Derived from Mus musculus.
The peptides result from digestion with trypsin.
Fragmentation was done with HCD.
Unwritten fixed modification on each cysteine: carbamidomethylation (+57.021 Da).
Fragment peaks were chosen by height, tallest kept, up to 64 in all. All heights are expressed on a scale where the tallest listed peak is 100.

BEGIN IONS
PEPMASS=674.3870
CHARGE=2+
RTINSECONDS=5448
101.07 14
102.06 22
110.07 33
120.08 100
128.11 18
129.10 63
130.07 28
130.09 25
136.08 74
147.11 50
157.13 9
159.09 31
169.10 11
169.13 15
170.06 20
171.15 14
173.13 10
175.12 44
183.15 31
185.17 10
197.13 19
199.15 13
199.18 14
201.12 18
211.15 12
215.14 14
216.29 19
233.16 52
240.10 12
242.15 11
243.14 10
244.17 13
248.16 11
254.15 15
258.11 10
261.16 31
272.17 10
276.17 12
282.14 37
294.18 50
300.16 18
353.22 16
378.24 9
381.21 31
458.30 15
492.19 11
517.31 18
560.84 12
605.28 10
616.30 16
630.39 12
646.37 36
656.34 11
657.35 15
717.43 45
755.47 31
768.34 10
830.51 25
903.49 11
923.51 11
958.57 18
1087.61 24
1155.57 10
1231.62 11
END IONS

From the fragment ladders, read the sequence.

Precursor neutral mass is 1346.759 Da (m/z 674.3870, charge state 2+).

The y series is read from the C-terminus and starts from water plus a proton (19.018):
y1 175.12: +156.10 = R
y2 276.17: +101.05 = T
y4 517.31: +241.14 = maybe L/I + Q; order not shown
y5 630.39: +113.08 = L/I
y6 717.43: +87.04 = S
y7 830.51: +113.08 = L/I
y8 958.57: +128.06 = Q
y9 1087.61: +129.04 = E
What remains between the final y ion and the whole peptide (MH+)? 260.16 = maybe F + L/I; order not shown

Reading, N- to C-terminus: (260.16 Da)EQLSL(241.14 Da)TR (unresolved stretches are given as masses). Each L may be isoleucine.

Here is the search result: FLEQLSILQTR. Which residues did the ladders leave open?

260.16 Da is FL, whose residues add up to 260.152.
241.14 Da is LQ, whose residues add up to 241.143.
Total: 1346.756 Da calculated, 1346.759 Da from the precursor.

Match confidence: almost certain
What each peak is: 101.07 [imm. Q] | 102.06 [imm. E] | 120.08 [imm. F] | 175.12 [y1] | 233.16 [a2] | 261.16 [b2] | 276.17 [y2] | 517.31 [y4] | 630.39 [y5] | 717.43 [y6] | 830.51 [y7] | 958.57 [y8] | 1087.61 [y9]